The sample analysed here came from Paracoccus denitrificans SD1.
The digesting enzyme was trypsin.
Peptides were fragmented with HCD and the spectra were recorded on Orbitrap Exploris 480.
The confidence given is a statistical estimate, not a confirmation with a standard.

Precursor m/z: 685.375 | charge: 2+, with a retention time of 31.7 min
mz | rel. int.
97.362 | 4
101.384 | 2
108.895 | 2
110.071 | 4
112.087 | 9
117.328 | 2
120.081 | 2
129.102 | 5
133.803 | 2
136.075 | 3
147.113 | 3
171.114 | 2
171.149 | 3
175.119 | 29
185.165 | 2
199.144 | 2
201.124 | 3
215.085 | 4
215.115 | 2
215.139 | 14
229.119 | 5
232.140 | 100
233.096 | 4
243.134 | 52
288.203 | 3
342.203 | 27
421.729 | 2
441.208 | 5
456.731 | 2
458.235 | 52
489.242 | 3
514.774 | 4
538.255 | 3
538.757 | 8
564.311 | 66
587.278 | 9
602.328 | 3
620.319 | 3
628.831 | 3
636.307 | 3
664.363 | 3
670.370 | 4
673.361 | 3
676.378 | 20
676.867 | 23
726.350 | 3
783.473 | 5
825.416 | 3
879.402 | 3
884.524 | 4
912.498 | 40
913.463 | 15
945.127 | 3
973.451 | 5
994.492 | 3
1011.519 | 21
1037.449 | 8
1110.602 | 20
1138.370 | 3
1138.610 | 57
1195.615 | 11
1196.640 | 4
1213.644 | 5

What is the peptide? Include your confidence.
LEVVSVREPEGR
Estimated probability: 0.99

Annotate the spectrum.
y1 (175.12), y2 (232.14), y4 (458.24), y5 (587.28), y7(2+) (421.73), y9(2+) (514.77), y10(2+) (564.31), y11(2+) (628.83), b2 (243.13), b3 (342.20), b7 (783.47), b10 (1138.61), y2-NH3 (215.12), y4-NH3 (441.21), y6-NH3 (726.35), y7-NH3 (825.42), y8-NH3(2+) (456.73), y9-NH3 (1011.52), y11-NH3(2+) (620.32), a2 (215.14), precursor-NH3(2+) (676.87), int VV-CO (171.15), int VV (199.14), int EV-CO (201.12), int EV (229.12), imm. R-NH3 (112.09)

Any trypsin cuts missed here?
After R7; 1 in total.

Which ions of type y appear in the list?
y1, y2, y4, y5, y7, y9, y10 and y11.